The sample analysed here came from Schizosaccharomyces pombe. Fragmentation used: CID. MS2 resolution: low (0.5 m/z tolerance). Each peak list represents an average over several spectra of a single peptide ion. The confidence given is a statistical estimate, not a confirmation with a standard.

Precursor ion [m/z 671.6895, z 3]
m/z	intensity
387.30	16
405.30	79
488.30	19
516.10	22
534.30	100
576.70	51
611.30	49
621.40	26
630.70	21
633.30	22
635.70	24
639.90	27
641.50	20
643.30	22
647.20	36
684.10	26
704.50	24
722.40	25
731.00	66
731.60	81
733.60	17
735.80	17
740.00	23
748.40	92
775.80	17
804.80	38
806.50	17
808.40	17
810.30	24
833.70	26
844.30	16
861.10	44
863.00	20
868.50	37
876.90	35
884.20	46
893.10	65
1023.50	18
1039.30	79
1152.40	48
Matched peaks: [(405.30, "y4"), (534.30, "y5 +E"), (647.20, "y6 +L"), (748.40, "y7 +T"), (861.10, "y8 +I"), (893.10, "y16(2+)"), (1039.30, "b9"), (1152.40, "b10 +L"), (576.70, "b10(2+)"), (633.30, "b11(2+) +I"), (684.10, "b12(2+) +T"), (804.80, "b14(2+) +LE"), (833.70, "b15(2+) +G"), (876.90, "b16(2+) +S"), (516.10, "y5-H2O"), (844.30, "y8-NH3")]
Top hit: VEYVNTYGLLITLEGSNK
Match confidence: very likely
Formula: C91H145N21O30
Monoisotopic mass: 2012.0466 Da
Bonds covered: 9 of 17
From protein: Uncharacterized carboxypeptidase C24C9.08 (SPAC24C9.08, O13968)
Location: 170-187
Species: Schizosaccharomyces pombe